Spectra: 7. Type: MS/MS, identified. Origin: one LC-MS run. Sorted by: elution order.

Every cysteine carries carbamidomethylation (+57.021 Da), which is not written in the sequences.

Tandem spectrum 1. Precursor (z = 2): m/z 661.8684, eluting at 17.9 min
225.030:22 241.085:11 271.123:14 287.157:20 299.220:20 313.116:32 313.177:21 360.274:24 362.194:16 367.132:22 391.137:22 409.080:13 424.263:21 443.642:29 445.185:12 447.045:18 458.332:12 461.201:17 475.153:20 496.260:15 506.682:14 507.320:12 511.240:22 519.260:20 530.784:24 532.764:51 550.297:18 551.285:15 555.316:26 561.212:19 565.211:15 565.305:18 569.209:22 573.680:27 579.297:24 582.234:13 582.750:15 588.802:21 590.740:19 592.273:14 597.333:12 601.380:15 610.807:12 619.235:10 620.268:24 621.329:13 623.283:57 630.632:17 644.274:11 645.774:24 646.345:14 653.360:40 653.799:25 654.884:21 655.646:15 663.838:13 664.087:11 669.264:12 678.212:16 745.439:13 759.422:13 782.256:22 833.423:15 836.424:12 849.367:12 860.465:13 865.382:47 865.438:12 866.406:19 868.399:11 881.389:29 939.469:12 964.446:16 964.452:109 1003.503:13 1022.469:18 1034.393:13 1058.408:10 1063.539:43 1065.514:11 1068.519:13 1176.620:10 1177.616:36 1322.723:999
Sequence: ARHGAAGEDVVLK (high, 90%)
Precursor error: +9.1 ppm
Share of listed intensity explained: 12%
Backbone bonds with an ion: 6 of 12
Fragment annotation: 964.452 -> b(10), 865.382 -> b(9), 1063.539 -> b(11), 653.360 -> p-NH3^2, 588.802 -> b(12)^2, 621.329 -> b(7), 759.422 -> y(7), 458.332 -> y(4), 1176.620 -> b(12)

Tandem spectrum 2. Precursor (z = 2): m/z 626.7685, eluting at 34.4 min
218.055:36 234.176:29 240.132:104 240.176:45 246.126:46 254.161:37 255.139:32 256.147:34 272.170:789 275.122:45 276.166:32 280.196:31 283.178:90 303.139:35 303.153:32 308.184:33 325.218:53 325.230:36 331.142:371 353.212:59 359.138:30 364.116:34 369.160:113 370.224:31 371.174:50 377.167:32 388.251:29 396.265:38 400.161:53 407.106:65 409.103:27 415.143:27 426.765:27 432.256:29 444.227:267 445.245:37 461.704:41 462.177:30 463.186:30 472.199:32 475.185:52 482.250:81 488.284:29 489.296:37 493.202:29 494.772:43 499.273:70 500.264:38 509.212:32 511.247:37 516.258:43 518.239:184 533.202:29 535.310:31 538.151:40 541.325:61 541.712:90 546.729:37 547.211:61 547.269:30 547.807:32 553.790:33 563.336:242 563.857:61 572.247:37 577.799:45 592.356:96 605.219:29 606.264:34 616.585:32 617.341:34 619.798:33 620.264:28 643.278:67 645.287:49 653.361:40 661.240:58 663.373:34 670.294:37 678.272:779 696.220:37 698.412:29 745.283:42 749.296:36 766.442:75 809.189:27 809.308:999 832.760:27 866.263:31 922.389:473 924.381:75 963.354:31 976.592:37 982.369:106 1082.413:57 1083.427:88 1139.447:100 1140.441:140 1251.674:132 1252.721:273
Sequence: LGCLMCMDPR (very high, 99%)
Precursor error: -0.6 ppm
Share of listed intensity explained: 52%
Backbone bonds with an ion: 7 of 9
Fragment annotation: 809.308 -> y(6), 272.170 -> y(2), 678.272 -> y(5), 922.389 -> y(7), 331.142 -> b(3), 444.227 -> b(4), 518.239 -> y(4), 1140.441 -> y(9) isotope, 1139.447 -> y(9), 541.712 -> y(8)^2, 407.106 -> int. CMD, 661.240 -> y(5)-NH3, 1082.413 -> y(8), 461.704 -> y(7)^2, 254.161 -> y(2)-H2O, 303.153 -> a(3), 963.354 -> b(8)-H2O, 533.202 -> y(8)-NH3^2

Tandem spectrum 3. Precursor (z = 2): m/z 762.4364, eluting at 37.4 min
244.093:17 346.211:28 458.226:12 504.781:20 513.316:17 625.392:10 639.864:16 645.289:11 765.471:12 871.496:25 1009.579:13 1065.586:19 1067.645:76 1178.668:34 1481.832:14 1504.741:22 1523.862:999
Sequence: FVVLGHGEGGLVALR (high, 90%)
Precursor error: -2.5 ppm
Share of listed intensity explained: 84%
Backbone bonds with an ion: 4 of 14
Fragment annotation: 1523.862 -> p, 1178.668 -> y(12), 346.211 -> b(3), 871.496 -> y(9), 504.781 -> y(10)^2, 1065.586 -> y(11)

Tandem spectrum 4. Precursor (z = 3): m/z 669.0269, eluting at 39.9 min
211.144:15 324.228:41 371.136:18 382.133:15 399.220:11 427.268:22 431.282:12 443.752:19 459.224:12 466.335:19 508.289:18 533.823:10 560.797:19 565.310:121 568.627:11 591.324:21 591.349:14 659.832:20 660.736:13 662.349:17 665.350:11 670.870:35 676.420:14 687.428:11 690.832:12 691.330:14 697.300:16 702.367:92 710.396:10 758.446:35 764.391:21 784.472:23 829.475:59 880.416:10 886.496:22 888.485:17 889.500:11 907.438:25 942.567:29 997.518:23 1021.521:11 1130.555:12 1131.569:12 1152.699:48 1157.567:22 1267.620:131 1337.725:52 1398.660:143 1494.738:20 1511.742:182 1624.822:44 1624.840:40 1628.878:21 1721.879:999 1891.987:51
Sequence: LGIPLLMHDEALHGYVAR (very high, 99%)
Precursor error: -1.3 ppm
Share of listed intensity explained: 72%
Backbone bonds with an ion: 11 of 17
Fragment annotation: 1721.879 -> y(15), 1511.742 -> y(13), 1398.660 -> y(12), 1267.620 -> y(11), 565.310 -> y(5), 702.367 -> y(6), 1891.987 -> y(17), 1624.822 -> y(14), 324.228 -> int. IPL, 997.518 -> y(9)-H2O, 886.496 -> y(8), 443.752 -> y(8)^2, 508.289 -> y(4), 211.144 -> int. IP, 382.133 -> int. HDE, 691.330 -> y(12)-H2O^2 isotope, 1130.555 -> y(10), 690.832 -> y(12)-H2O^2
Probable co-eluting peptide: GGAPLLAEAAIGAVK/2 at m/z 669.39, with 758.446 -> y(8), 829.475 -> y(9), 942.567 -> y(10), 1152.699 -> y(12)

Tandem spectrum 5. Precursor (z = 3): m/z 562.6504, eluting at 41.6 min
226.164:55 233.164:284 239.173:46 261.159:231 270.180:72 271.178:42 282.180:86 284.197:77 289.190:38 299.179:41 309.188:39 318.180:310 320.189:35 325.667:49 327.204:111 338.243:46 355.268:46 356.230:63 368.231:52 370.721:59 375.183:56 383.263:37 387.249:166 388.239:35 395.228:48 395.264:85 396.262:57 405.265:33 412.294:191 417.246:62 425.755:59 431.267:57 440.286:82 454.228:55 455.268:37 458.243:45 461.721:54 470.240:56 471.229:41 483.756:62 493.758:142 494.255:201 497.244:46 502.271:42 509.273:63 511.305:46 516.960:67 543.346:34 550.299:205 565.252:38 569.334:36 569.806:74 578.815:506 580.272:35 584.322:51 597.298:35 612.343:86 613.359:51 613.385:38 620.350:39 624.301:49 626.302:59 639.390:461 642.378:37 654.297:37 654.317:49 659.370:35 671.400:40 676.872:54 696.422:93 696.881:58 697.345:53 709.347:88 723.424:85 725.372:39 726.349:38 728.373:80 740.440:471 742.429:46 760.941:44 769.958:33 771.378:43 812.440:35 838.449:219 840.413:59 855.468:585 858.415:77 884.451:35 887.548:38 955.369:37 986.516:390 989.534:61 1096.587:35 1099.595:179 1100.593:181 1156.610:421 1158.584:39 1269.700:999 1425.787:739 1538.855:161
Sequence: FLGVLGLMDTPRPAAK (very high, 99%)
Precursor error: -2.4 ppm
Share of listed intensity explained: 65%
Backbone bonds with an ion: 11 of 15
Fragment annotation: 1269.700 -> y(12), 1425.787 -> y(14), 855.468 -> y(8), 578.815 -> y(11)^2, 740.440 -> y(7), 639.390 -> y(6), 1156.610 -> y(11), 986.516 -> y(9), 318.180 -> b(3), 233.164 -> a(2), 261.159 -> b(2), 838.449 -> y(8)-NH3, 550.299 -> y(10)^2, 1100.593 -> y(10) isotope, 1099.595 -> y(10), 1538.855 -> y(15), 493.758 -> y(9)^2, 327.204 -> int. GVLG, 723.424 -> y(7)-NH3, 284.197 -> int. LGL, 569.806 -> y(11)-H2O^2, 270.180 -> int. LGV, 417.246 -> b(4), 370.721 -> y(7)^2, 368.231 -> y(4)-H2O, 760.941 -> y(15)-H2O^2, 271.178 -> y(3)-H2O, 289.190 -> y(3), 383.263 -> int. LGVL, 569.334 -> b(6)-H2O

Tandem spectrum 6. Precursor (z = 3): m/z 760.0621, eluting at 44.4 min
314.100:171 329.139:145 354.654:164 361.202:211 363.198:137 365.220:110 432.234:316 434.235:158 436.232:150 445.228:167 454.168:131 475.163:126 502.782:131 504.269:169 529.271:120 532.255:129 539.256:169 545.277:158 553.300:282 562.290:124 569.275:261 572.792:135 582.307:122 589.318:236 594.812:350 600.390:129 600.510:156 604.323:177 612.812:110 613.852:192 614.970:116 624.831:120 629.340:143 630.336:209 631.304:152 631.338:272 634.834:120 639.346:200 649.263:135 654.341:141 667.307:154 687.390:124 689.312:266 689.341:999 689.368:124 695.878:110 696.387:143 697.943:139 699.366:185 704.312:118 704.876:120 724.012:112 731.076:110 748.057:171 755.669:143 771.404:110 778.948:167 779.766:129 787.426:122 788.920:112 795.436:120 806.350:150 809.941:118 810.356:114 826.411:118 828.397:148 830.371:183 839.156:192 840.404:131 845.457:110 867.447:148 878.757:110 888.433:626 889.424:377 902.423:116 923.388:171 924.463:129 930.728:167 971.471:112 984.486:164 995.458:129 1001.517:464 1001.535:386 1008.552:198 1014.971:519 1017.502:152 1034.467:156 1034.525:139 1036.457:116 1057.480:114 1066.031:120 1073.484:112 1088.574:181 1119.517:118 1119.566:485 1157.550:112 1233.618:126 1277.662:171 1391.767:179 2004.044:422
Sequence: KSFAAGLTDLTTALQAEQAWR (very high, 99%)
Precursor error: -4.8 ppm
Share of listed intensity explained: 28%
Backbone bonds with an ion: 10 of 20
Fragment annotation: 689.341 -> y(5), 888.433 -> y(7), 1001.517 -> y(8), 594.812 -> b(12)-H2O^2, 432.234 -> y(3), 553.300 -> b(11)^2, 361.202 -> y(2), 630.336 -> b(13)-H2O^2, 639.346 -> b(13)^2, 1088.574 -> b(11)-NH3, 1277.662 -> b(13), 984.486 -> y(8)-NH3, 434.235 -> b(4), 545.277 -> b(6)-NH3, 363.198 -> b(3), 502.782 -> b(10)^2, 562.290 -> b(6), 795.436 -> b(16)^2, 695.878 -> b(14)^2

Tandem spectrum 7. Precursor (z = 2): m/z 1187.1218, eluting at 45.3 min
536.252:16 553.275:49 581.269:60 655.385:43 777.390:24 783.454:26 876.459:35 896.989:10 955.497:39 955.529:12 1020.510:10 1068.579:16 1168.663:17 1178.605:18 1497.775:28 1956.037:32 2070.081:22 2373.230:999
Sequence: FGVNYPVVGSWVIGDQPAGVGVR (high, 90%)
Precursor error: +0.6 ppm
Share of listed intensity explained: 97%
Backbone bonds with an ion: 10 of 22
Fragment annotation: 2373.230 -> p, 581.269 -> b(5), 553.275 -> a(5), 655.385 -> y(7), 955.497 -> y(10), 876.459 -> b(8), 1956.037 -> y(19), 1497.775 -> y(15), 783.454 -> y(8), 777.390 -> b(7), 2070.081 -> y(20), 1178.605 -> p-NH3^2, 1068.579 -> y(11), 1020.510 -> b(10), 896.989 -> y(18)^2

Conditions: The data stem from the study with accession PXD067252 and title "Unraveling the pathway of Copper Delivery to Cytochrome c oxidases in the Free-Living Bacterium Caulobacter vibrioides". The material is from Caulobacter vibrioides NA1000. Washed cell pellets lysed by pressure disruption with 0.01% SDS; FASP with DTT/iodoacetamide and overnight trypsin digestion; nanoElute C18 25 cm nano-LC coupled to timsTOF Pro, DDA-PASEF, Mascot search. Experimental condition: strain: NA1000; material: whole cells. Digestion of the proteins employed trypsin. Measurements were performed with timsTOF Pro as the instrument.